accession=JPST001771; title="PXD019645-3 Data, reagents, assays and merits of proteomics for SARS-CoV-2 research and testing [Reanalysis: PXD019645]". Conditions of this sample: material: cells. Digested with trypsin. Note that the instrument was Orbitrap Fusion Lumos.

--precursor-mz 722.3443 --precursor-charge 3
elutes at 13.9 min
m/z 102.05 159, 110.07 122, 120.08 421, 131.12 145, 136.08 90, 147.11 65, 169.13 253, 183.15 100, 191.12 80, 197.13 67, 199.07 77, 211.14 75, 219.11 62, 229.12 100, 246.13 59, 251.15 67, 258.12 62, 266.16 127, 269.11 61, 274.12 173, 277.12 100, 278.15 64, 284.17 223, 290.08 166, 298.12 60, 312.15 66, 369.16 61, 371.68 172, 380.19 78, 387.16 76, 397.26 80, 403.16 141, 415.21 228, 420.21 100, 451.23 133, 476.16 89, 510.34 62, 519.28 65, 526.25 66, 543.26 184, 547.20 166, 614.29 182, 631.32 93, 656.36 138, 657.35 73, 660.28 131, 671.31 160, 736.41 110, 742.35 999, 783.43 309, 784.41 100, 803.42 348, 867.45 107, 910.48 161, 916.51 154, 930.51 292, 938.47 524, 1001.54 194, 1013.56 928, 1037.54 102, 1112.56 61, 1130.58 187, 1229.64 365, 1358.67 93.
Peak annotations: 147.11 = y(1), 278.15 = y(2), 415.21 = y(3), 656.36 = y(5), 803.42 = y(6), 916.51 = y(7), 1013.56 = y(8), 1229.64 = y(10), 1358.67 = y(11), 274.12 = b(2), 403.16 = b(3), 660.28 = b(5), 526.25 = y(4)-NH3, 246.13 = a(2), 369.16 = int EWA-H2O, 387.16 = int EWA, 476.16 = int C[Carbamidomethyl]EW, 547.20 = int C[Carbamidomethyl]EWA, 736.41 = int PLFLQH, 102.05 = imm E, 110.07 = imm H, 120.08 = imm F
ID: IC[Carbamidomethyl]EWAFESEPLFLQHMK
Confidence: 99%
Mods: carbamidomethylation on C2; Molecular formula: C100H145N23O27S2; Mass error: -0.5 ppm; Bond coverage: 12 of 16; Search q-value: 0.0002; Neutral mass: 2164.011 Da; Stretches of unproven order: I1-C2, W4-A5, S8-E9, L13-Q14